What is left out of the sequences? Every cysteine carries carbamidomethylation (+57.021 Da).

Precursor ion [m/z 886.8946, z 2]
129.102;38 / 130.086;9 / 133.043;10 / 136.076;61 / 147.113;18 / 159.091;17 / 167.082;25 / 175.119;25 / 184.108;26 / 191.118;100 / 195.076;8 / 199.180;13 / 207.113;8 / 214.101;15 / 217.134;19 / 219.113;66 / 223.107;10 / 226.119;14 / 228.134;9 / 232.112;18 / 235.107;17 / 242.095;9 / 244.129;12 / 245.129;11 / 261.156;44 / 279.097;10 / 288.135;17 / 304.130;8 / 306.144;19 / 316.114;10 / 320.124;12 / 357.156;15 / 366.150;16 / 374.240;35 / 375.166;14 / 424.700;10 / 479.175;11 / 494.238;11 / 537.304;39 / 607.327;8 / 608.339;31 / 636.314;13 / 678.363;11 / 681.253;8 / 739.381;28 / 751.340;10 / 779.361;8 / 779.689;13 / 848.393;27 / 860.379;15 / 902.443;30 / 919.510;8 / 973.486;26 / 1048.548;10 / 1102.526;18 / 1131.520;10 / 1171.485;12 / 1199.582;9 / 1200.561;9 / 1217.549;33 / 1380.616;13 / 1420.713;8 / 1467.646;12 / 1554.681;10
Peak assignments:
- y1 +K, 147.113
- y2 +N, 261.156
- y3 +L, 374.240
- y4 +Y, 537.304
- y5 +A, 608.339
- y6 +M, 739.381
- y7 +Y, 902.443
- y8 +A, 973.486
- y9 +E, 1102.526
- y10 +D, 1217.549
- y11 +Y, 1380.616
- y12 +S, 1467.646
- y13 +S, 1554.681
- b2 +AF, 219.113
- b3 +S, 306.144
- y1-H2O, 129.102
- y1-NH3, 130.086
- y2-NH3, 244.129
- b3-H2O, 288.135
- b4-H2O, 375.166
- a2, 191.118
- internal FS-CO, 207.113
- internal LN, 228.134
- internal FS, 235.107
- internal YD, 279.097
- internal DEA, 316.114
- internal AYM, 366.150
- internal YDEA, 479.175
- immonium Y, 136.076
Putative IDs: {"AFSSYDEAYMAYLNK": 0.99}
Precursor error: -1.0 ppm
Intensity explained: 62%
Observed mass: 1771.775 Da

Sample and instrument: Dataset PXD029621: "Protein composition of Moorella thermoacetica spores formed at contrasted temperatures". Organism: Moorella thermoacetica ATCC 39073. Sample conditions: strain: ATCC 39073; material: spores; treatment: sporulation at 55 °C; medium: meat liver agar; extract: total spore protein extract. The proteins were cleaved with trypsin. Fragmentation: HCD; instrument: Exactive Plus.